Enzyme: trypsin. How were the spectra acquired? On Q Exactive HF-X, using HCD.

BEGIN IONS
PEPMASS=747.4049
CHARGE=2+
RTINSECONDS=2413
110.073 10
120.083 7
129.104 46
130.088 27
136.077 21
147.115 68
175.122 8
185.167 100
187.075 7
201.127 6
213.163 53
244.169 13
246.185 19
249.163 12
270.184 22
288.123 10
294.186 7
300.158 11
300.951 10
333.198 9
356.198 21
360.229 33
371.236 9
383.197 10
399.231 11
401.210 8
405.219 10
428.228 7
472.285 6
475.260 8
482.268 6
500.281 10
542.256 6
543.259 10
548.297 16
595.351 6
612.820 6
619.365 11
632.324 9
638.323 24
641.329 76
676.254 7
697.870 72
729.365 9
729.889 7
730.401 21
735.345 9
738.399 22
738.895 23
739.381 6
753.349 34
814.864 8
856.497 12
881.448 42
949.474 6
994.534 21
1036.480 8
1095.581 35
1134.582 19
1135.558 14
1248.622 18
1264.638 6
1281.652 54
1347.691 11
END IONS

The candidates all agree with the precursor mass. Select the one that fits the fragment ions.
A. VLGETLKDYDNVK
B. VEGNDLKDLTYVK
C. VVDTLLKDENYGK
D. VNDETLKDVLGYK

A
Matching b and y ions: 22 for A, 6 for B, 3 for C and 3 for D.

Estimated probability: 99%
Peak labels:
129.104: y1-H2O
130.088: y1-NH3
136.077: imm(Y)
147.115: y1
185.167: a2
187.075: internal GE
213.163: b2
246.185: y2
270.184: b3
288.123: internal GET
300.158: internal LGE
360.229: y3
371.236: b7²⁺
399.231: b4
401.210: internal LGET
472.285: a5
475.260: y4
482.268: b5-H2O
500.281: b5
548.297: y9²⁺
595.351: b6-H2O
612.820: y10²⁺
632.324: y11-H2O²⁺
638.323: y5
641.329: y11²⁺
697.870: y12²⁺
735.345: y6-H2O
738.399: precursor-H2O²⁺
738.895: precursor-NH3²⁺
753.349: y6
856.497: b8
881.448: y7
994.534: y8
1095.581: y9
1134.582: b10
1248.622: b11
1281.652: y11
1347.691: b12